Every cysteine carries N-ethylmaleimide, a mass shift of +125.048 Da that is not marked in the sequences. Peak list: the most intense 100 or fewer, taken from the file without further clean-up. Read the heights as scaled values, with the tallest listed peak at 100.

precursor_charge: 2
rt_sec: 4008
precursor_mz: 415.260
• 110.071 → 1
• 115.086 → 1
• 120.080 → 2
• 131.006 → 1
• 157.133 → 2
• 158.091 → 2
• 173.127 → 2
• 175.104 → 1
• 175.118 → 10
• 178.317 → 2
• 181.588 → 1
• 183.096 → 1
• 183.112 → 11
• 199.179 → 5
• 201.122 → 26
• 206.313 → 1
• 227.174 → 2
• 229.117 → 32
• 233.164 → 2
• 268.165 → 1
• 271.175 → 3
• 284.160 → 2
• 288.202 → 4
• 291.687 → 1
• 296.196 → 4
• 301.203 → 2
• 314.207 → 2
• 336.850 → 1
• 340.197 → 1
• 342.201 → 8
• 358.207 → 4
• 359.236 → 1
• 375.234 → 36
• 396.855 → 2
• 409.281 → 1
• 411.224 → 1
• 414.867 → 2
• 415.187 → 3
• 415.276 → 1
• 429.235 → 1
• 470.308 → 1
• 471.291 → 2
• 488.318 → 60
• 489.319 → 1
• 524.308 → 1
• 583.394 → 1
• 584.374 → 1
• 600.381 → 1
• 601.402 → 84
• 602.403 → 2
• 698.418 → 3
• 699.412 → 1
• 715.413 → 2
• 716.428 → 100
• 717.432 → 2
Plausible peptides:
- IDILSLR (more likely than not, 65%)
- LDLISLR (less likely, 35%)
Neutral mass: 828.505 Da
Peak identities for the first candidate:
  175.118 y1
  288.202 y2
  375.234 y3
  488.318 y4
  601.402 y5
  301.203 y5(2+)
  716.428 y6
  229.117 b2
  342.201 b3
  158.091 y1-17
  271.175 y2-17
  358.207 y3-17
  470.308 y4-18
  471.291 y4-17
  583.394 y5-18
  584.374 y5-17
  698.418 y6-18
  524.308 b5-18
  201.122 a2
  314.207 a3
  199.179 int. IL-28
  227.174 int. IL
  429.235 int. DILS
  489.319 y4 13C
  602.403 y5 13C
  717.432 y6 13C

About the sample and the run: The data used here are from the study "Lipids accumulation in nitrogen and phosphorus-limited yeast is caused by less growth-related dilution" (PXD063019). Species listed for the study: Yarrowia lipolytica and Rhodotorula toruloides. The sample: strain: IFO0880; material: cells; method: label-free data-dependent acquisition, Orbitrap Fusion Lumos. The proteins underwent trypsin digestion. Peptides were fragmented with HCD.